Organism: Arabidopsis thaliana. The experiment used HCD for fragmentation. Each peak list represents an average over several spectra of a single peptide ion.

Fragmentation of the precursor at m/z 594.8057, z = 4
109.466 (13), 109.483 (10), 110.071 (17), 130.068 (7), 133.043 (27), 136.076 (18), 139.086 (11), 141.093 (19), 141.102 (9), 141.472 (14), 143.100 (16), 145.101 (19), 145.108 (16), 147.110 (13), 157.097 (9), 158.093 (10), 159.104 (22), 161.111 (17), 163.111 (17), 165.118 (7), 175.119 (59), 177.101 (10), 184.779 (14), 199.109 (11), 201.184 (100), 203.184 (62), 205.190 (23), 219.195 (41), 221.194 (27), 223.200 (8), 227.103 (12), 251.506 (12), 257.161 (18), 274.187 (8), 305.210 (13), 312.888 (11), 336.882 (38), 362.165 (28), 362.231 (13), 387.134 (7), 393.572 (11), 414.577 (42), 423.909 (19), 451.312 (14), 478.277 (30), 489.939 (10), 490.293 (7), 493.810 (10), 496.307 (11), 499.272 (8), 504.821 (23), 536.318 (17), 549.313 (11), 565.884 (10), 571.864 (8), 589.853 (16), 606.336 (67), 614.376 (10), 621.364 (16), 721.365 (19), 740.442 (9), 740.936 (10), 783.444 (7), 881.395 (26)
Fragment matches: y1 +R at 175.119; y2 +V at 274.187; y4 +GF at 478.277; y5 +A at 549.313; y6 +G at 606.336; y7 +D at 721.365; y8 +C(cam) at 881.395; b3²⁺ +(itraq8)-RK(itraq8)D at 504.821; b3³⁺ at 336.882; b5³⁺ +TC(cam) at 423.909; b7³⁺ +PE at 499.272; y1-NH3 at 158.093; y2-NH3 at 257.161; b3-NH3²⁺ at 496.307; int C(cam)PE at 387.134; imm. C(cam) at 133.043; cleaved tag at 305.210
Proposed peptide: (itraq8)-RK(itraq8)DTC(cam)PEC(cam)DGAGFVR (confidence 0.99)
Monoisotopic mass: 2375.1936 Da | Explained intensity: 32% | Stretches of unproven order: R1-D3, T4-C5, P6-E7, G12-F13